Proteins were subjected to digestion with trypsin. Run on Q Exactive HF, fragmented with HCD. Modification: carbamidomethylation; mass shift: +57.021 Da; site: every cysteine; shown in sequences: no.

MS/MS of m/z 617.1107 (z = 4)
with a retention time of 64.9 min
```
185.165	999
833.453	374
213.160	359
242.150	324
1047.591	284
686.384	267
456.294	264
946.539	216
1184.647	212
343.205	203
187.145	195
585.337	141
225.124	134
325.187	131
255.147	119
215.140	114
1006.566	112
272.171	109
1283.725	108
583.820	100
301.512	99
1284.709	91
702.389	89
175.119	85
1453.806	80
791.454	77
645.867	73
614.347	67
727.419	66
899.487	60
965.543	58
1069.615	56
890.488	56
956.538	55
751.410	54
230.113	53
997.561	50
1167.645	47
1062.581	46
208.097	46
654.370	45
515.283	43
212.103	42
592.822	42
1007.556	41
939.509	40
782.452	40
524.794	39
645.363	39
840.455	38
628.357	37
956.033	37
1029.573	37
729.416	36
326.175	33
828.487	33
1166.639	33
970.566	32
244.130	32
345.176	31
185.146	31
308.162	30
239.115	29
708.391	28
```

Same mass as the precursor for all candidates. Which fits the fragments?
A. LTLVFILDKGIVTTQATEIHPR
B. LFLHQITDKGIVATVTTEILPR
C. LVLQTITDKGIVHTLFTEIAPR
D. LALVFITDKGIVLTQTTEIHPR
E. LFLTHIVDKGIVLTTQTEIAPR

Choice C, LVLQTITDKGIVHTLFTEIAPR. b and y ions matched: 6 for A, 2 for B, 20 for C, 2 for D and 6 for E.

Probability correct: 0.99
Peak annotations:
175.12	y(1)
185.17	a(2)
187.15	int TI-CO
212.10	int QT-H2O
213.16	b(2)
215.14	int TI
230.11	int QT
239.12	int HT
242.15	int LQ
244.13	int DK
255.15	y(2)-NH3
272.17	y(2)
343.21	y(3)
345.18	int TDK
456.29	y(4)
515.28	y(9)-H2O++
583.82	y(10)-H2O++
585.34	y(5)
592.82	y(10)++
686.38	y(6)
727.42	y(13)++
782.45	y(14)-H2O++
791.45	y(14)++
833.45	y(7)
840.46	y(15)-NH3++
890.49	y(16)-H2O++
899.49	y(16)++
946.54	y(8)
956.03	y(17)++
956.54	y(17)++ isotope
997.56	y(18)-H2O++
1006.57	y(18)++
1029.57	y(9)-H2O
1047.59	y(9)
1069.62	b(10)
1166.64	y(10)-H2O
1167.65	y(21)-H2O++
1184.65	y(10)
1283.73	y(11)
1453.81	y(13)